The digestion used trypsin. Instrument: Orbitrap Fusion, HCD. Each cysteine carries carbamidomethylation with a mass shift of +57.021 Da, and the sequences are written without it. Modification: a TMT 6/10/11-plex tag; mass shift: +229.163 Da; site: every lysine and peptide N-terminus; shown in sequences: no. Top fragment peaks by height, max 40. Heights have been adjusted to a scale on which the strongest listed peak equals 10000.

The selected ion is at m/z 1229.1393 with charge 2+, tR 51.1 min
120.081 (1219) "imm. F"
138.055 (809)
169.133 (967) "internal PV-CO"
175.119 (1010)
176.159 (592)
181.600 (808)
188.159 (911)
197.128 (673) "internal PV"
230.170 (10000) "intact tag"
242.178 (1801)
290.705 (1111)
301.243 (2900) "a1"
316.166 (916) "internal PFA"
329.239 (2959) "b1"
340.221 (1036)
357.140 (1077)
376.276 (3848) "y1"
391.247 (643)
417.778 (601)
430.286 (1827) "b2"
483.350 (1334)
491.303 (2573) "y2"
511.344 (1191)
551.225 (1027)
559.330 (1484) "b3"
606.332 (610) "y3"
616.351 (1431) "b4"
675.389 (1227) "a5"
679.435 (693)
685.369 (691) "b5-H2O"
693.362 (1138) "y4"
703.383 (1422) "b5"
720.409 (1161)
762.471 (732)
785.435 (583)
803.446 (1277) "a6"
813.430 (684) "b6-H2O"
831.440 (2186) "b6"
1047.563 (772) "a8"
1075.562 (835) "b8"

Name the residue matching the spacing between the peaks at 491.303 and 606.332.
The two peaks differ by 115.029; this matches aspartate (D), residue mass 115.027.

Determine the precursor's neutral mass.
First m/z − 1.00728, then × 2: 2456.264 Da.

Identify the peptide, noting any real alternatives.
#1 VTEGSQPFAPVFFQSDDK, high, 99%

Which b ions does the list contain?
b1, b2, b3, b4, b5, b6 and b8.

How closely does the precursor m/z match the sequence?
Since the calculated m/z is 1229.1387, the error works out to +0.5 ppm.

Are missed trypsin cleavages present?
Missed cleavages: none.

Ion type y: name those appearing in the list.
y1, y2, y3 and y4.